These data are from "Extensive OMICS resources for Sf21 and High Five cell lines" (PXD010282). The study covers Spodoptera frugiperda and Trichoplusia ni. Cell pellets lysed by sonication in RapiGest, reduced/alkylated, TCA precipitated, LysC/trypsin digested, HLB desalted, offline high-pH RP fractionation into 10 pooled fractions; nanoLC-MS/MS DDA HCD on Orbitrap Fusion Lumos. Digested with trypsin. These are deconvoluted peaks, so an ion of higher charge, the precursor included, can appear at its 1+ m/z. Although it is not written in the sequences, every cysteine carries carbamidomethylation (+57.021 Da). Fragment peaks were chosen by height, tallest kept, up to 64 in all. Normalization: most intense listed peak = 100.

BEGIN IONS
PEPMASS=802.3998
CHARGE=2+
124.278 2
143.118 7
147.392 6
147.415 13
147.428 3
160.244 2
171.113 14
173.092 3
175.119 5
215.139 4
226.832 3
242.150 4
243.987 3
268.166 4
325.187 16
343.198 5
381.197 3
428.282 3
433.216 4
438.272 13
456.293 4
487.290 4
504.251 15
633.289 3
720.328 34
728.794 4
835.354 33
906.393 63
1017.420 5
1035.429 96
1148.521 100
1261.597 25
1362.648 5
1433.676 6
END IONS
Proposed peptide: AVATLLEADSEAGGSGR (99%)
Calculated monoisotopic mass: 1602.7849 Da; Error: +0.1 ppm; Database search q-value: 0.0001; Organism: Trichoplusia ni; Observed mass: 1602.785 Da; Order not fixed by the main ion series: A1-V2, G13-G16
Peak annotations: a2 (143.118) | b2 (171.113) | AT internal (173.092) | y1 (175.119) | TL internal (215.139) | b3 (242.150) | b4-H2O (325.187) | b4 (343.198) | y5 (433.216) | b5-H2O (438.272) | y6 (504.251) | y7 (633.289) | y8 (720.328) | y9 (835.354) | y10 (906.393) | y11-H2O (1017.420) | y11 (1035.429) | y12 (1148.521) | y13 (1261.597) | y14 (1362.648) | y15 (1433.676)